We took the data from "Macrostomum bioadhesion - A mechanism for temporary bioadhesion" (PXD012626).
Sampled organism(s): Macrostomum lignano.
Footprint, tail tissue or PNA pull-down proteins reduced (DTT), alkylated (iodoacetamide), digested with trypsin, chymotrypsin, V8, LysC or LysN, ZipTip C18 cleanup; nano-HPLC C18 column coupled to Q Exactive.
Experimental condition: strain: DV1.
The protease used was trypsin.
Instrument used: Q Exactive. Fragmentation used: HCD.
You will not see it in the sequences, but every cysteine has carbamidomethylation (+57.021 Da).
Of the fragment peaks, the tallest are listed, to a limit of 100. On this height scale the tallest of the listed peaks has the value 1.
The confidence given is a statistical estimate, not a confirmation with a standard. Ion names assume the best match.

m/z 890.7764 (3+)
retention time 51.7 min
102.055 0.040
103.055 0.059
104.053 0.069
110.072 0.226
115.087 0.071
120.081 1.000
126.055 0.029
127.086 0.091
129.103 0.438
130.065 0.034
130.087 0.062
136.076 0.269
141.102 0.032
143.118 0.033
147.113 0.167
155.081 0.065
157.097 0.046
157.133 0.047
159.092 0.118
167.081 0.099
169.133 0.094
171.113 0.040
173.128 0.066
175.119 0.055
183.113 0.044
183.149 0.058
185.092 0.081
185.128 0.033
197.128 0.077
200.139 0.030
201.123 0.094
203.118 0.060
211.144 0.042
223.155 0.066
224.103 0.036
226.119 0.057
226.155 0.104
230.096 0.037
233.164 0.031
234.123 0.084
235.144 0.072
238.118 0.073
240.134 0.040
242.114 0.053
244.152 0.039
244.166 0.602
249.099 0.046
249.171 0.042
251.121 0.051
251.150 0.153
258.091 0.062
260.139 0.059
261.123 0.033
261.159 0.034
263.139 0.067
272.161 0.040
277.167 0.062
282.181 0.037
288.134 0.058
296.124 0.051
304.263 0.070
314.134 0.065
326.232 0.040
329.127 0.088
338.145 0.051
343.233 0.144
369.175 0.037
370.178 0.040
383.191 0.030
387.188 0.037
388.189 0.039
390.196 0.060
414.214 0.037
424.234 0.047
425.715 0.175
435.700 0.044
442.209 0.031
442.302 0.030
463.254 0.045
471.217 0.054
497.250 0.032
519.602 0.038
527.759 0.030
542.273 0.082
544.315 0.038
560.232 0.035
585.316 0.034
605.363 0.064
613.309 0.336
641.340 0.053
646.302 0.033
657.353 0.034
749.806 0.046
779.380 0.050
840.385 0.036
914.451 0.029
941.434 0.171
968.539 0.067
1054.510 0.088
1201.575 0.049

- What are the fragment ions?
  y1 +K 147.113, y2 +P 244.166, y3 +V 343.233, y4 +V 442.302, y5 +Y 605.363, y8 +YTV 968.539, y11^2+ +PSE 641.340, b2 +HL 251.150, b3 +Y 414.214, b4 +Q 542.273, b5 +A 613.309, b7^2+ +PC 435.700, b8 +A 941.434, b8^2+ 471.217, b9 +L 1054.510, b9^2+ 527.759, b10 +F 1201.575, y1-H2O 129.103, y1-NH3 130.087, y2-H2O 226.155, a2 223.155, a5 585.316, internal GP-CO 127.086, internal GP 155.081, internal PS-CO 157.097, internal AL-CO 157.133, internal PS-H2O 167.081, internal VP-CO 169.133, internal TV-CO 173.128, internal TV-H2O 183.113, internal PS 185.092, internal AL 185.128, internal VP 197.128, internal TV 201.123, internal GPS-H2O 224.103, internal PC-CO 230.096, internal LF-CO 233.164, internal VY-CO 235.144, internal GPS 242.114, internal PC 258.091, internal LF 261.159, internal VY 263.139, internal PSE-H2O 296.124, internal PSE 314.134, internal APC 329.127, internal PCAL 442.209, internal TVYV 463.254, E immonium 102.055, M immonium 104.053, H immonium 110.072, F immonium 120.081, Y immonium 136.076

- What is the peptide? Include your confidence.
  HLYQAPCALFMGPSEYTVYVVPK [high]

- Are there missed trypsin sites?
  None.